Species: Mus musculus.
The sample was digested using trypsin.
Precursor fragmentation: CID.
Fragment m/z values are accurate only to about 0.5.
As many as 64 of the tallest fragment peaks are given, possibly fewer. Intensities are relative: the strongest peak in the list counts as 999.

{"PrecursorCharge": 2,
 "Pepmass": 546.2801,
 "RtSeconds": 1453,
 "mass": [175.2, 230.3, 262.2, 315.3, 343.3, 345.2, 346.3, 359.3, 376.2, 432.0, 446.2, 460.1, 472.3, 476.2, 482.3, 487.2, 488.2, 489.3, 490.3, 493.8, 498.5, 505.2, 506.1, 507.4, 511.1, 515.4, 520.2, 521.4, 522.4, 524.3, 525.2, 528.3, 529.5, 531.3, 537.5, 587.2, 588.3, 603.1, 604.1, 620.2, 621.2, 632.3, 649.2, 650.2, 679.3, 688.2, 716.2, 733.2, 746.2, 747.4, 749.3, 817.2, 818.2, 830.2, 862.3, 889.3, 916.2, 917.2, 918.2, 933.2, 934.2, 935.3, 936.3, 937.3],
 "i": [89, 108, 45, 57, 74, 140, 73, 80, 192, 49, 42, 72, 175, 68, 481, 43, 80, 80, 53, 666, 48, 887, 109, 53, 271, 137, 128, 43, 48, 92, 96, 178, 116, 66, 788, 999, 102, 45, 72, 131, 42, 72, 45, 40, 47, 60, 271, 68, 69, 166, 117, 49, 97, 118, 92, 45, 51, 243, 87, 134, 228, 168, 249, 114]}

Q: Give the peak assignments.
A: y1+ (175.2), y2+ (262.2), a1+ (315.3), b1+ (343.3), y3+ (376.2), b2+ (472.3), y4-H2O+ (487.2), y4-NH3+ (488.2), y4+ (505.2), y4+ 13C (506.1), prec-H2O++ (537.5), b3+ (587.2), b3+ 13C (588.3), y5-NH3+ (603.1), y5+ (620.2), y5+ 13C (621.2), a4+ (688.2), b4+ (716.2), y6+ (749.3), b5+ (830.2), b6+ (917.2), b6+ 13C (918.2)

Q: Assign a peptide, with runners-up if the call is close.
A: (tmt)-LEDENSR 0.99

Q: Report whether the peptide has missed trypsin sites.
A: It has none.

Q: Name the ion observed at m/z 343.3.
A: m/z 343.3 corresponds to b1+, i.e. the first residue (L), charge 1+.

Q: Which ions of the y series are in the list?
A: y1, y2, y3, y4, y5 and y6.